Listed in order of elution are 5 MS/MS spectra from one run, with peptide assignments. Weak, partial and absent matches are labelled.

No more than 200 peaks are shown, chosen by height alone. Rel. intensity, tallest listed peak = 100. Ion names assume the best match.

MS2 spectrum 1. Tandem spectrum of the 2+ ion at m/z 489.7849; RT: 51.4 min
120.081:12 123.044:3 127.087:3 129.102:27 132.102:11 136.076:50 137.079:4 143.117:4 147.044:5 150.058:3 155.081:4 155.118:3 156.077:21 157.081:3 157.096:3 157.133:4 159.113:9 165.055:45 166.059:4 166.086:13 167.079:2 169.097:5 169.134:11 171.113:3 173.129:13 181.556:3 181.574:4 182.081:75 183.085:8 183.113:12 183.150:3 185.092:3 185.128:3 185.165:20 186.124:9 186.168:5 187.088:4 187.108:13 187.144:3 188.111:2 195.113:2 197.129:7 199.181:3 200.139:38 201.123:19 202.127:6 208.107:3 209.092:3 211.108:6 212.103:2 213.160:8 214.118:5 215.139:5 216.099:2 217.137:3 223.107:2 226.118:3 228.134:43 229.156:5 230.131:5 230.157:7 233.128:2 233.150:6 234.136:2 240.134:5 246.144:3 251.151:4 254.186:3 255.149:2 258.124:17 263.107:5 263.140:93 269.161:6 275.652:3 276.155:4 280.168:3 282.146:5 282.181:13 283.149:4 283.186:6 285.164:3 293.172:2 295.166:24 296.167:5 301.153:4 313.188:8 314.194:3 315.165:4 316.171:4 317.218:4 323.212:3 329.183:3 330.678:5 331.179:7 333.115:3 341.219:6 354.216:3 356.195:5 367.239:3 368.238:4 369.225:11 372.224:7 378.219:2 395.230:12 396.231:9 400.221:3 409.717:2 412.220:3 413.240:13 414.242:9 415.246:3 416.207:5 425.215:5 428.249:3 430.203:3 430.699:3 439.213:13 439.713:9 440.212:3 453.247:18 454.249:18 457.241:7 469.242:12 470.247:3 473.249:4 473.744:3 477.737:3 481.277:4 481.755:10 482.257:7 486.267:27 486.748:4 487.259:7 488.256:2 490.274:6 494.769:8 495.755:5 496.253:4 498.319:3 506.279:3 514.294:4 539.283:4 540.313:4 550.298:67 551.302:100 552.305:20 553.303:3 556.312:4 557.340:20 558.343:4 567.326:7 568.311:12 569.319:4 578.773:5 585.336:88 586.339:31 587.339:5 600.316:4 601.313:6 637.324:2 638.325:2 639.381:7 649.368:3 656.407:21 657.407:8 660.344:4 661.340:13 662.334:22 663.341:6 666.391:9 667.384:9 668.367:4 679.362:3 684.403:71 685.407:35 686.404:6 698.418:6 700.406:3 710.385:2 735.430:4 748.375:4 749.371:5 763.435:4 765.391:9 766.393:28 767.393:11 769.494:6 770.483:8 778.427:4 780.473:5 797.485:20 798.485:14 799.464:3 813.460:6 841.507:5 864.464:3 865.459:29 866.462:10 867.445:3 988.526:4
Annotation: y1 (182.081), y2 (295.166), b2 (186.124), b4 (372.224), b5 (486.267), b6 (585.336), b6^2+ (293.172), b7 (684.403), b8 (797.485), b2-NH3 (169.097), b4-H2O (354.216), b5-NH3 (469.242), b6-H2O (567.326), b6-NH3 (568.311), b7-H2O (666.391), b7-NH3 (667.384), a6 (557.340), a7 (656.407), a8 (769.494), int. SVN (301.153), int. VNV (313.188), int. SVNV (400.221), imm. Y (136.076), imm. Y isotope (137.079), y1 isotope (183.085), y2 isotope (296.167), int. VNV isotope (314.194), b5-NH3 isotope (470.247), a6 isotope (558.343), b6-NH3 isotope (569.319), b6 isotope (586.339), b6 2nd isotope (587.339), a7 isotope (657.407), b7 isotope (685.407), b7 2nd isotope (686.404), b8 isotope (798.485)
Ranked matches: {"KGSVNVVIY": 0.98}

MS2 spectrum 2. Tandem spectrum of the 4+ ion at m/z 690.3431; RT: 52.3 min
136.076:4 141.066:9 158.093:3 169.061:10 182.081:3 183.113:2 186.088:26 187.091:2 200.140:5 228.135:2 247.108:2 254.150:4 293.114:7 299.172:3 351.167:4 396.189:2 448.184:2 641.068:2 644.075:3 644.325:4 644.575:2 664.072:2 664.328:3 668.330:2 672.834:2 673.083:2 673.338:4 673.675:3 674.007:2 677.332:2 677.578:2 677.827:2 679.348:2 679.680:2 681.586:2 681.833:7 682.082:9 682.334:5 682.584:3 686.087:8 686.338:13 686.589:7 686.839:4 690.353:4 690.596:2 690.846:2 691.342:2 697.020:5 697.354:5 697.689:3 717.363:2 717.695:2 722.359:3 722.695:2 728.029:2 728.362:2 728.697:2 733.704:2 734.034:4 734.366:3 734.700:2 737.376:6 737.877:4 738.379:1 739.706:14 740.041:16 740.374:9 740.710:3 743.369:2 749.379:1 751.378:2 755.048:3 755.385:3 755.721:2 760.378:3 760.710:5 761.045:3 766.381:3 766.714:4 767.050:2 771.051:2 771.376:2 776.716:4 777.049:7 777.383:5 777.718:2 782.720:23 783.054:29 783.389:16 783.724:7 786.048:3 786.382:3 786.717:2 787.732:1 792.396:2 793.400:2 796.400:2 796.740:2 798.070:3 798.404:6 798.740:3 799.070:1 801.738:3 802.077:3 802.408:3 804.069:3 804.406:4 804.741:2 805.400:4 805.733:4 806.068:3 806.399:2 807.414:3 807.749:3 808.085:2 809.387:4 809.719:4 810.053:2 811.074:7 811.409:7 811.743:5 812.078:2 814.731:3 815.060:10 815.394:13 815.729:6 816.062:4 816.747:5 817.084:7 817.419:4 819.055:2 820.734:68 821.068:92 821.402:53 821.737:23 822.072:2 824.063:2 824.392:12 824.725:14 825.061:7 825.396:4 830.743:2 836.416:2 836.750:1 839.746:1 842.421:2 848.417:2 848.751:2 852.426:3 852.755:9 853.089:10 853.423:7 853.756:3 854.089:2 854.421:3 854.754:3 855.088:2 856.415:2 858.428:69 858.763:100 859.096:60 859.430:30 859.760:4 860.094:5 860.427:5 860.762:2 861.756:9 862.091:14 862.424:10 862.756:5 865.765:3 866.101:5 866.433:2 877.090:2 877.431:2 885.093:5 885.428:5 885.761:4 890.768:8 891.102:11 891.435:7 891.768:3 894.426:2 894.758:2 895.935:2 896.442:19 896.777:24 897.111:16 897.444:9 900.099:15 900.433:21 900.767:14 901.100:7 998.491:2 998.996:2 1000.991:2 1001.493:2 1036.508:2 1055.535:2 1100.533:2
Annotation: y1 (182.081), y3 (448.184), y12^2+ (737.376), y14^2+ (852.426), y15^2+ (895.935), y17^3+ (673.338), y18^3+ (697.020), y19^3+ (739.706), y20^3+ (782.720), y21^3+ (820.734), y22^3+ (858.428), y22^4+ (644.075), y23^3+ (896.442), b2 (186.088), b3 (299.172), b22^3+ (816.747), y2-H2O (293.114), y17-NH3^2+ (1000.991), y18-NH3^2+ (1036.508), y19-NH3^2+ (1100.533), b2-NH3 (169.061), b4-NH3 (396.189), a2 (158.093), precursor-NH3^4+ (686.087), int. NL-CO (200.140), int. NL (228.135), imm. Y (136.076), b2 isotope (187.091), y22^4+ isotope (644.325), y22^4+ 2nd isotope (644.575), y17^3+ isotope (673.675), y17^3+ 2nd isotope (674.007), precursor-NH3^4+ isotope (686.338), precursor-NH3^4+ 2nd isotope (686.589), precursor-NH3^4+ 3rd isotope (686.839), y18^3+ isotope (697.354), y18^3+ 2nd isotope (697.689), y12^2+ isotope (737.877), y12^2+ 2nd isotope (738.379), y19^3+ isotope (740.041), y19^3+ 2nd isotope (740.374), y19^3+ 3rd isotope (740.710), y20^3+ isotope (783.054), y20^3+ 2nd isotope (783.389), y20^3+ 3rd isotope (783.724), b22^3+ isotope (817.084), b22^3+ 2nd isotope (817.419), y21^3+ isotope (821.068), y21^3+ 2nd isotope (821.402), y21^3+ 3rd isotope (821.737), y22^3+ isotope (858.763), y22^3+ 2nd isotope (859.096), y22^3+ 3rd isotope (859.430), y23^3+ isotope (896.777), y23^3+ 2nd isotope (897.111), y23^3+ 3rd isotope (897.444), y17-NH3^2+ isotope (1001.493)
Ranked matches: {"ANLNEQAARSTEAIRASREEIHEY": 0.99}

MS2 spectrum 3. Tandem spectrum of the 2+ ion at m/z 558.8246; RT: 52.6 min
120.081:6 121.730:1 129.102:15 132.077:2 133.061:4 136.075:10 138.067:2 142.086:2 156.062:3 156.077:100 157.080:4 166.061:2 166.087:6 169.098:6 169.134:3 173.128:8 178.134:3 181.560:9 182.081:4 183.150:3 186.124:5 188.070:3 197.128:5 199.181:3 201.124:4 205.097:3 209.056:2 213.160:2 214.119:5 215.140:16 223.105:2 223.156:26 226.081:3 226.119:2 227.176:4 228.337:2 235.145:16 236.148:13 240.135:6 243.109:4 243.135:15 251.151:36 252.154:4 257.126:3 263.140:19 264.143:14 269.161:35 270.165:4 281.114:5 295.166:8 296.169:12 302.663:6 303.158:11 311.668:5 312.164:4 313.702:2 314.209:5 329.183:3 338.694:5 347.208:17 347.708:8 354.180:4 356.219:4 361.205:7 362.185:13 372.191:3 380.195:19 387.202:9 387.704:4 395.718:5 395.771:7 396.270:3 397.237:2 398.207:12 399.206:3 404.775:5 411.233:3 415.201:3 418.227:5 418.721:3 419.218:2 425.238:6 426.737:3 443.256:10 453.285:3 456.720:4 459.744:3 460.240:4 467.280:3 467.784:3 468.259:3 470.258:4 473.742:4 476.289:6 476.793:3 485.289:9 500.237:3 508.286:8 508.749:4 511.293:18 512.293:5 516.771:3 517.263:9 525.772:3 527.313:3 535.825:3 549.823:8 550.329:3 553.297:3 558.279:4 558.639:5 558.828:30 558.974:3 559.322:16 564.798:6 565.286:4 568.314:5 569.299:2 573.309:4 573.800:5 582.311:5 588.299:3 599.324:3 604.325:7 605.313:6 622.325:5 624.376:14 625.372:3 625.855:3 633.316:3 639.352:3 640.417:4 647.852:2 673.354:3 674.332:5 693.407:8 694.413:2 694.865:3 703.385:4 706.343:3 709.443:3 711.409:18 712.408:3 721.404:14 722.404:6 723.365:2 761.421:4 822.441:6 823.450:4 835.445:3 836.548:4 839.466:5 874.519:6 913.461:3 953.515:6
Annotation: y1 (166.087), y2 (281.114), y7 (874.519), b2 (243.135), b3 (356.219), b5 (640.417), b8^2+ (476.289), y5-NH3 (588.299), b8-H2O^2+ (467.280), a2 (215.140), precursor-H2O^2+ (549.823), precursor^2+ (558.828), imm. F (120.081), b8-H2O^2+ isotope (467.784), b8^2+ isotope (476.793), precursor-H2O^2+ isotope (550.329)
Ranked matches: {"ELIRKPVDF": 0.40, "none of these": 0.60}

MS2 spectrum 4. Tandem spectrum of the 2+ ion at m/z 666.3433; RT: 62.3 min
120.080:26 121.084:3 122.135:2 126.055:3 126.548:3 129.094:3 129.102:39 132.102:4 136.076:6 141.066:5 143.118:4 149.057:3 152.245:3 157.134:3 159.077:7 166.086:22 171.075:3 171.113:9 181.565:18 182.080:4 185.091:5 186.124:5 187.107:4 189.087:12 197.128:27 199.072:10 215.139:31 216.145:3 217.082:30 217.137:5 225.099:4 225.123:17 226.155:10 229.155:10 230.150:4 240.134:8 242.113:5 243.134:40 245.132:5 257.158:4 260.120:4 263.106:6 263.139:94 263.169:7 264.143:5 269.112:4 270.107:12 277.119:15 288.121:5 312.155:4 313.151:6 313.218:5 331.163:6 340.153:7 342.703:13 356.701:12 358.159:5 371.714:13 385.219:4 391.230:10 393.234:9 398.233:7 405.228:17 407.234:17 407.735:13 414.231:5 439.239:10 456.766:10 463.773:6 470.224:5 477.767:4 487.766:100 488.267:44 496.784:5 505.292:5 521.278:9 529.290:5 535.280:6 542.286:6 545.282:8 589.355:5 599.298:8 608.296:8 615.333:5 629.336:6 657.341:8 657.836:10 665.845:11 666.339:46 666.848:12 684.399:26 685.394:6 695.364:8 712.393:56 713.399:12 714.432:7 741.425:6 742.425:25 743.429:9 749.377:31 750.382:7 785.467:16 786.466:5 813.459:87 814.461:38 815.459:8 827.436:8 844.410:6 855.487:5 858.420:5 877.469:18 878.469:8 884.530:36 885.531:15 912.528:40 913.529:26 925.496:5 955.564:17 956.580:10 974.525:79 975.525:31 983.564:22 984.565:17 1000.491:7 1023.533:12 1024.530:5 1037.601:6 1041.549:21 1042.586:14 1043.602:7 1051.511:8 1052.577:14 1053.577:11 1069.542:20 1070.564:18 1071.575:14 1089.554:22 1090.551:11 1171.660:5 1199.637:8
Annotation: y1 (166.086), y2 (263.139), y5 (589.355), y6 (749.377), y7 (877.469), y7^2+ (439.239), y8 (974.525), y8^2+ (487.766), y9 (1089.554), y9^2+ (545.282), b2 (243.134), b3 (358.159), b9 (1069.542), b9^2+ (535.280), b2-H2O (225.123), b3-H2O (340.153), b8-NH3^2+ (470.224), a2 (215.139), a9 (1041.549), precursor-H2O^2+ (657.341), precursor-NH3^2+ (657.836), precursor^2+ (666.339), int. PKC[Carbamidomethyl]R (542.286), int. PKC[Carbamidomethyl]RGL (712.393), imm. F (120.080), imm. F isotope (121.084), y2 isotope (264.143), y8^2+ isotope (488.267), int. PKC[Carbamidomethyl]RGL isotope (713.399), y6 isotope (750.382), y7 isotope (878.469), y8 isotope (975.525), y9 isotope (1090.551)
Ranked matches: {"ELDPKC[Carbamidomethyl]RGLPF": 0.98}

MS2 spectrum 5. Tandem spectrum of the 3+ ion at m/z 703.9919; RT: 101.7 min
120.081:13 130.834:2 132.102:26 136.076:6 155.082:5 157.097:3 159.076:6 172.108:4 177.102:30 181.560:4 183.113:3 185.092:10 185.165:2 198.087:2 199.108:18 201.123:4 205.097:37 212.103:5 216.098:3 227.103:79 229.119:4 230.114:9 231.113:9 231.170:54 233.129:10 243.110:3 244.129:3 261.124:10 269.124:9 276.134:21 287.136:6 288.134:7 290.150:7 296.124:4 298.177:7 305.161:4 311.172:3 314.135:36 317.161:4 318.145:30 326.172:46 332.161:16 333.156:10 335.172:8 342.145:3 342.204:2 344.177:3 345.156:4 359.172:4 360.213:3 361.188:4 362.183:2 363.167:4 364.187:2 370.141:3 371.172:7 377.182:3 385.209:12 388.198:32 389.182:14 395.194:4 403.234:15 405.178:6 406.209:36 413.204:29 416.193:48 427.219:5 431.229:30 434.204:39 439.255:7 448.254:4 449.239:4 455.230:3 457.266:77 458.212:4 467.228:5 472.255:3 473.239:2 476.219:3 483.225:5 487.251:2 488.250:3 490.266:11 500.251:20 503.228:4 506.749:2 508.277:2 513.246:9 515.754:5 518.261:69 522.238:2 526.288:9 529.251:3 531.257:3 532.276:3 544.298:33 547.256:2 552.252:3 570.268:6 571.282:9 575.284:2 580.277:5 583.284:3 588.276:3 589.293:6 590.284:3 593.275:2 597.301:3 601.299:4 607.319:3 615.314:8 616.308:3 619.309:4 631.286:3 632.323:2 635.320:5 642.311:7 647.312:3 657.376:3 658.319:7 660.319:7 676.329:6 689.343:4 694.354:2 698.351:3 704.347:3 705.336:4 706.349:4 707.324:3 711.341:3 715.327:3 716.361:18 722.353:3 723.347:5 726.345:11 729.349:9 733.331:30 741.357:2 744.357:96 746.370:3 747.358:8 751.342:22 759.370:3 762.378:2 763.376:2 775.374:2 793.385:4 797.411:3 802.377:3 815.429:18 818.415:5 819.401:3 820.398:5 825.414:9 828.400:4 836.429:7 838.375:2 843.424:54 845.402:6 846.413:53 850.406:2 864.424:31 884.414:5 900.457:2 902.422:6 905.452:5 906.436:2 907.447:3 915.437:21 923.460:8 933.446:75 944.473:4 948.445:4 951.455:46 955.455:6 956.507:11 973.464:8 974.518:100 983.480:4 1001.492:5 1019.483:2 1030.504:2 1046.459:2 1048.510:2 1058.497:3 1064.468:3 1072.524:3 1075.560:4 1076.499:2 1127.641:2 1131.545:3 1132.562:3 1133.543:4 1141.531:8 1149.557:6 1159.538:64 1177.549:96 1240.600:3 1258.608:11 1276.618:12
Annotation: none
Ranked matches: unknown
Seems to contain ions of: GFAGTPGYLSPEVL/2 at m/z 704.36, with y1 (132.102), b2 (205.097), y2 (231.170), b3 (276.134), b4 (333.156), y3 (360.213), b5 (434.204), y4 (457.266), b6 (531.257), y5 (544.298), b7 (588.276), b8 (751.342), b9 (864.424), b10 (951.455), y9 (974.518), b11 (1048.510), y10 (1075.560), b12 (1177.549), b13 (1276.618)

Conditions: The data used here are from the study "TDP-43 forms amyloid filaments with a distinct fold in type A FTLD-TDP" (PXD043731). The material is from Homo sapiens. The study determines cryo-EM structures of assembled TDP-43 filaments from prefrontal cortex of individuals with type A FTLD-TDP. Mass spectrometry of the sarkosyl-insoluble, pronase-treated filament fraction was used to identify post-translational modifications of assembled TDP-43. The two runs are STAGE-tip fractions of chymotryptic digests; there is no control group. Proteolysis was carried out with chymotrypsin. Fragmentation was carried out by HCD, with Orbitrap Eclipse as the instrument.